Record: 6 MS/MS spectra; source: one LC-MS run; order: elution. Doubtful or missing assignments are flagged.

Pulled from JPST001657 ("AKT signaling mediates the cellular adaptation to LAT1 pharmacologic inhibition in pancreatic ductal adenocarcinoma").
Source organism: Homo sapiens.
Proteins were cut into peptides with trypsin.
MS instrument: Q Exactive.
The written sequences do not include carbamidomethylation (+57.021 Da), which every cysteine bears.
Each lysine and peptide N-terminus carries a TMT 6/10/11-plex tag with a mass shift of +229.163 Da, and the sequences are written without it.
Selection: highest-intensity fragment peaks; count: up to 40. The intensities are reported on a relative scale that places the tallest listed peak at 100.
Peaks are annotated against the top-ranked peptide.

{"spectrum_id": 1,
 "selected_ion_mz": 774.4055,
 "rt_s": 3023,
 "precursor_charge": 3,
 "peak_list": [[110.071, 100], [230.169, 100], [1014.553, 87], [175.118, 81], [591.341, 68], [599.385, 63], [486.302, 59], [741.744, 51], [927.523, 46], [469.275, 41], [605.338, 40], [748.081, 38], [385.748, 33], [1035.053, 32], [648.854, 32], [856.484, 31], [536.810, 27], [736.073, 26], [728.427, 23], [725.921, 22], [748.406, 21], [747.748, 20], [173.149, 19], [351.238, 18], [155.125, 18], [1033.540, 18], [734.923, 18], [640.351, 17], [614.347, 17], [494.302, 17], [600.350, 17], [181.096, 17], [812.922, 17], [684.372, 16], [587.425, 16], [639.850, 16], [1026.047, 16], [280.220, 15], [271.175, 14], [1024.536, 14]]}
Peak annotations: y1 +R (175.118), y4 +PTI (486.302), y5 +L (599.385), y6 +E (728.427), y7 +Q (856.484), y8 +A (927.523), y9 +S (1014.553), b1 +K (587.425), b2^2 +N (351.238), y2-17 (271.175), y4-17 (469.275), b3-98^2 (385.748), b7-98^2 (536.810), b8-98^2 (605.338), b9-98^2 (648.854), b10-98^2 (684.372), b11-98^2 (748.406), b12-98^2 (812.922), parent-98^3 (741.744), H immonium (110.071), intact tag (230.169)
Leading candidate: KNS[Phospho]TGSGHSAQELPTIR
Chance of being right: 0.90
Other contenders: KNSTGS[Phospho]GHSAQELPTIR, probability 0.05
Too few site-determining ions to place the modification firmly.
Elemental formula: C89[13C]8H164N27[15N]2O34P | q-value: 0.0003 | Observed mass: 2320.195 Da

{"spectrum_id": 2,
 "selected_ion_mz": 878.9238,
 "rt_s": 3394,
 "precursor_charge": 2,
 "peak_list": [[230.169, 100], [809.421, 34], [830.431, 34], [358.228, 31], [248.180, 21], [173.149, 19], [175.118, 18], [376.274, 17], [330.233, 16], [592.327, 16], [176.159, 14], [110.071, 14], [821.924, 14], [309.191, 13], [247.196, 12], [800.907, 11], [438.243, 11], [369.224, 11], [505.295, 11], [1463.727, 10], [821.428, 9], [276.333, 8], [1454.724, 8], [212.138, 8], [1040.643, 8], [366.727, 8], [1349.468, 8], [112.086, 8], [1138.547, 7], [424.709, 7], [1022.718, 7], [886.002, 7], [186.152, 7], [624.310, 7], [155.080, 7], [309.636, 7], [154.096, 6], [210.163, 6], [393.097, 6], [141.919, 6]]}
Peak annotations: y1 +K (376.274), b1 +Q (358.228), b2 +F (505.295), b3 +S (592.327), a1 (330.233), intact tag (230.169)
Leading candidate: QFSSSGEWY[Phospho]K
Chance of being right: 0.65
Other contenders: QFSS[Phospho]SGEWYK, probability 0.20; QFSSS[Phospho]GEWYK, probability 0.15
Too few site-determining ions to place the modification firmly.
Observed mass: 1755.833 Da

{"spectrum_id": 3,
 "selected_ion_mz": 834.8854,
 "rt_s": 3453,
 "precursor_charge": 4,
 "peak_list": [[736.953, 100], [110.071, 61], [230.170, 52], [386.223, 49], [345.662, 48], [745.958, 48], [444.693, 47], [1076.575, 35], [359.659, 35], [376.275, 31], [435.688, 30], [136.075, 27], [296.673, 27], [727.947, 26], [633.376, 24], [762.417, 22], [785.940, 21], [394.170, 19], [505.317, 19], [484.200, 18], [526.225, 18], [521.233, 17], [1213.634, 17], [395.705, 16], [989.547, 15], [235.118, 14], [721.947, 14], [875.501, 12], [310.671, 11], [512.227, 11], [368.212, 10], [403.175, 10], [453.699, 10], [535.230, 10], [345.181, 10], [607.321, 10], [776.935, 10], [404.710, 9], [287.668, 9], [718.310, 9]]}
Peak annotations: y1 +K (376.275), y2 +E (505.317), y3 +Q (633.376), y4 +E (762.417), y5 +L (875.501), y6 +N (989.547), y7 +S (1076.575), y8 +H (1213.634), y8^2 (607.321), b2 +SS[Phospho] (484.200), b4 +PH (718.310), b4^2 (359.659), b5^2 +S (403.175), b6^2 +T (453.699), b7^2 +Y (535.230), b2-98 (386.223), b4-98^2 (310.671), b5-18^2 (394.170), b6-98^2 (404.710), b6-18^2 (444.693), b7-18^2 (526.225), internal PH (235.118), H immonium (110.071), Y immonium (136.075), intact tag (230.170)
Leading candidate: SS[Phospho]PHSTYYMGQSSSGGSIHSNLEQEK
Chance of being right: 0.60
Other contenders: S[Phospho]SPHSTYYMGQSSSGGSIHSNLEQEK, probability 0.35
Too few site-determining ions to place the modification firmly.
Observed mass: 3335.512 Da

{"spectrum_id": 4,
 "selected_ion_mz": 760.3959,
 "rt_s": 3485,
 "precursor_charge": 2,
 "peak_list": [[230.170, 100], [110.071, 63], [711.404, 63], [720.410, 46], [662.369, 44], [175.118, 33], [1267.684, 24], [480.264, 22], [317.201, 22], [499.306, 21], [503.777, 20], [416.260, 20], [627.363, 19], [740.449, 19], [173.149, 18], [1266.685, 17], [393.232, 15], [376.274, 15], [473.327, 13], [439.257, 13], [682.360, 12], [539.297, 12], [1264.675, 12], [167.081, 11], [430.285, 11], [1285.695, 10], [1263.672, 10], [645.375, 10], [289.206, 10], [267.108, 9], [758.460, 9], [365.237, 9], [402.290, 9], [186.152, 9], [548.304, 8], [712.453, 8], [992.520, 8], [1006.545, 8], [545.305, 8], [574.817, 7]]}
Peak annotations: y1 +R (175.118), y4 +AAV (416.260), y5 +E (545.305), y6 +H (682.360), b1 +S (317.201), b2 +L (430.285), y9-98 (992.520), b3-98 (499.306), b4-98 (627.363), b5-98 (740.449), b6-98^2 (439.257), b7-98 (1006.545), b7-98^2 (503.777), b8-98^2 (539.297), b9-98^2 (574.817), a1 (289.206), a2 (402.290), parent-98^2 (711.404), internal HE (267.108), H immonium (110.071), intact tag (230.170)
Leading candidate: SLS[Phospho]QIHEAAVR
Chance of being right: 0.99
Elemental formula: C59[13C]4H108N18[15N]O22P | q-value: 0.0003 | Observed mass: 1518.777 Da

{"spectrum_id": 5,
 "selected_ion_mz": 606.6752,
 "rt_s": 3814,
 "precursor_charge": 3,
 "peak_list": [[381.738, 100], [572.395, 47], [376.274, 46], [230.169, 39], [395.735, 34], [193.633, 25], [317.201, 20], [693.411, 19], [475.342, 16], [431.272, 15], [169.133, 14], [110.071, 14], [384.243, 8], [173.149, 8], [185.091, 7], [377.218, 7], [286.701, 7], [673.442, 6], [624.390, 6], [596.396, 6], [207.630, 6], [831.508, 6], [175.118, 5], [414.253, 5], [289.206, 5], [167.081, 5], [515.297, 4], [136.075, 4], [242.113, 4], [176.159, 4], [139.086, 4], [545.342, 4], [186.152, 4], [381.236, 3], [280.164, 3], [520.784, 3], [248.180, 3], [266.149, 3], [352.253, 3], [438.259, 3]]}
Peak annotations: y1 +K (376.274), y2 +V (475.342), y3 +P (572.395), y3^2 (286.701), y4 +T (673.442), y6 +GT (831.508), b1 +S (317.201), b2 +P (414.253), b4 +PL (624.390), b5-98 (693.411), a1 (289.206), a4 (596.396), intact tag (230.169)
Leading candidate: SPPLS[Phospho]PVGTTPVK
Chance of being right: 0.99
Elemental formula: C74[13C]8H139N16[15N]2O25P | Observed mass: 1817.004 Da

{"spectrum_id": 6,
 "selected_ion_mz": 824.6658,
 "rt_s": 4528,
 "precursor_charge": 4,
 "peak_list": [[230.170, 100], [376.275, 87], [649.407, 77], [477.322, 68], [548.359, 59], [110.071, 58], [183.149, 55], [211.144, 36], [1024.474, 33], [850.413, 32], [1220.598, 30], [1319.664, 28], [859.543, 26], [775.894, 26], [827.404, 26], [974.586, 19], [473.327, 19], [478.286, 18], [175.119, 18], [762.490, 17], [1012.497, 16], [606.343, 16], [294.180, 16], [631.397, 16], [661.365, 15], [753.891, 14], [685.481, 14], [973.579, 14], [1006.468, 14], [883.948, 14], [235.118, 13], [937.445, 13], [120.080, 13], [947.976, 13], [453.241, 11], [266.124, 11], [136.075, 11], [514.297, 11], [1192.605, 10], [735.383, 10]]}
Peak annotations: y1 +K (376.275), y2 +T (477.322), y3 +A (548.359), y4 +T (649.407), y5 +L (762.490), y6 +P (859.543), b2 +TF (478.286), b3 +Q (606.343), b4 +E (735.383), b5 +D (850.413), b6 +S (937.445), b7 +S (1024.474), b9 +PV (1220.598), b10 +V (1319.664), y4-18 (631.397), b7-18 (1006.468), b13-98^2 (827.404), b14-98^2 (883.948), b15-98^2 (947.976), b16-98^2 (1012.497), a9 (1192.605), internal PL-28 (183.149), internal PL (211.144), internal HQ (266.124), H immonium (110.071), F immonium (120.080), intact tag (230.170)
Leading candidate: TFQEDSSPVVHQS[Phospho]LQEVSEPLTATK
Chance of being right: 0.99
Elemental formula: C135[13C]8H230N33[15N]2O51P | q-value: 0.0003 | Observed mass: 3294.634 Da